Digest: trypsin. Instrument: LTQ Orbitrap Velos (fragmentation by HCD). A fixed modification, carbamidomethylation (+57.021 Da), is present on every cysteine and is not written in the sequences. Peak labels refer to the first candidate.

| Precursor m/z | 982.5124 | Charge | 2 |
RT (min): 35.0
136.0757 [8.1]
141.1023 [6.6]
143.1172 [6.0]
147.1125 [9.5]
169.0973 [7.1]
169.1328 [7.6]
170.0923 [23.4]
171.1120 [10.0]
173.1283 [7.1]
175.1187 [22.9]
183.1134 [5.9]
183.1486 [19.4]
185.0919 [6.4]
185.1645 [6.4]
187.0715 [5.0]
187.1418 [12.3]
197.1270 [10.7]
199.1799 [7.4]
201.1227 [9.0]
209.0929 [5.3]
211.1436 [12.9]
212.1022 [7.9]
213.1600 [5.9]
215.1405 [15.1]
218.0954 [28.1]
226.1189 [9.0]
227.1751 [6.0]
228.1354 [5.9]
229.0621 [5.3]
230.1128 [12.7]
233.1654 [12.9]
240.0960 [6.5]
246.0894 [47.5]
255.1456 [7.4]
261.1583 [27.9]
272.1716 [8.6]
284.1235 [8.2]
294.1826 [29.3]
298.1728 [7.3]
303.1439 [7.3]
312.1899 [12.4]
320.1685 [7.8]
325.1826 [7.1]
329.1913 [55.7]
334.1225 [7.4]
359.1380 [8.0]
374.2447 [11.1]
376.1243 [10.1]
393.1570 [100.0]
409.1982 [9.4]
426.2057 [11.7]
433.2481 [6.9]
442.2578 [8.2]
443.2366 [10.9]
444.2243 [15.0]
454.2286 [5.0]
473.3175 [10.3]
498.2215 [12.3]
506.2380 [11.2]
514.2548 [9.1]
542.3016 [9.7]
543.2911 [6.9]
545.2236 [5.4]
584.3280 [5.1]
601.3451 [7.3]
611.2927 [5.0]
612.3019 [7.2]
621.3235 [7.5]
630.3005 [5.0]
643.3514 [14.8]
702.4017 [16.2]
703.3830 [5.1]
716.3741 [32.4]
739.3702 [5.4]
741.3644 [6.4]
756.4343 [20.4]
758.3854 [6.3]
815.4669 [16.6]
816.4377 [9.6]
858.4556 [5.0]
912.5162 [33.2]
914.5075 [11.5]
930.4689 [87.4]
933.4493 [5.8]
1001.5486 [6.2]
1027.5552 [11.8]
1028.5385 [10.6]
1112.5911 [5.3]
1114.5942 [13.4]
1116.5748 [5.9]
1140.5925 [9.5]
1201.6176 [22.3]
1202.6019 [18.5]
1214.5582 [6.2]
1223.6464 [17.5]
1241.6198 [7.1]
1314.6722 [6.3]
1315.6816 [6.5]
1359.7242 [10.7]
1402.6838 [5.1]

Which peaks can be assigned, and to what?
* 393.1570 = b3
* 246.0894 = b2
* 218.0954 = a2
* 261.1583 = y2
* 702.4017 = y6
* 506.2380 = b4
* 374.2447 = y3
* 1359.7242 = y13
* 473.3175 = y4
* 147.1125 = y1
* 229.0621 = b2-17

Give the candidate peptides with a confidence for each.
  NMFLVGEGDSVITQVLNK	very high
Probable second peptide in the scan: YRIPADVDPLTITSSLSSDGVLTVNGPR (3+, m/z 981.85): y1 175.1187, y2 272.1716, b2 320.1685, y3 329.1913, y4 443.2366, y5 542.3016, b5 601.3451, y6 643.3514, b6 716.3741, y7 756.4343, b8 930.4689, y10 1027.5552, y12 1201.6176